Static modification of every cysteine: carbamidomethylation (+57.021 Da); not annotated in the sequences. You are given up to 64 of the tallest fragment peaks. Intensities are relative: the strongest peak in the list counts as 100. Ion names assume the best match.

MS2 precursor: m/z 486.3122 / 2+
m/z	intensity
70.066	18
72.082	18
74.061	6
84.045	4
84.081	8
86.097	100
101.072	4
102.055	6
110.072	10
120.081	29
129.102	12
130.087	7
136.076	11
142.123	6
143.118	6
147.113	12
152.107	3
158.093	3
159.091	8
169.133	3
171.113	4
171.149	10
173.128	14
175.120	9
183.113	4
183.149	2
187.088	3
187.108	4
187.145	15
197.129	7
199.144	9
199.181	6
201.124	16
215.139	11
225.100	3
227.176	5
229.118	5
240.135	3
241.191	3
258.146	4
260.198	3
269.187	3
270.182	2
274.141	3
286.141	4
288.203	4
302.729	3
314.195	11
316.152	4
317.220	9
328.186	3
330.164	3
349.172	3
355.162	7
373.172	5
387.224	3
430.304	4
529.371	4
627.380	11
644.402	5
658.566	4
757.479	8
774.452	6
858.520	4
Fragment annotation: 147.113: y1, 260.198: y2, 317.220: y3, 430.304: y4, 529.371: y5, 644.402: y6, 757.479: y7, 858.520: y8, 215.139: b2, 129.102: y1-H2O, 130.087: y1-NH3, 627.380: y6-NH3, 314.195: y6-NH3(2+), 197.129: b2-H2O, 187.145: a2, 143.118: internal IG-CO, 171.113: internal IG, 201.124: internal LD-CO, 229.118: internal LD, 270.182: internal VIG, 328.186: internal LDV, 330.164: internal TLD, 72.082: Imm-V, 74.061: Imm-T, 84.081: Imm-K-NH3, 86.097: Imm-L/I
Leading candidate: LTLDVIGLK
Reliability: confident
Monoisotopic mass: 970.6063 Da; Precursor mass error: +3.7 ppm; Bond coverage: 8 of 8; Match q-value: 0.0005; Protein match: Cation-transporting ATPase catp-5 (catp-5, Q21286); Residues: 184-192; Species: Caenorhabditis elegans

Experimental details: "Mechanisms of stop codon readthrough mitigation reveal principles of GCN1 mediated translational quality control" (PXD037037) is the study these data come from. Species in the dataset: Caenorhabditis elegans and Homo sapiens. The peptides come from proteins digested with trypsin. Fragment spectra were generated by HCD and measured on Q Exactive HF.